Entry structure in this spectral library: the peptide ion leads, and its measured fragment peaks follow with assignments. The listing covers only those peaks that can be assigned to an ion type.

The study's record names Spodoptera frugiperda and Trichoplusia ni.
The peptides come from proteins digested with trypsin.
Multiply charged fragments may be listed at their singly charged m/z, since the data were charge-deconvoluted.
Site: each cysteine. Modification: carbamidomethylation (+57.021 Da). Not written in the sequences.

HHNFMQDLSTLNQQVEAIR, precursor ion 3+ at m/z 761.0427
120.080 96 immonium F
175.119 172 y1
215.140 115 int(TL)
275.129 145 b2
488.282 238 y4
512.227 118 b8 2+
587.354 147 y5
715.419 149 y6
843.463 402 y7
910.360 999 b7
957.514 953 y8
1070.583 299 y9
P(correct): 0.99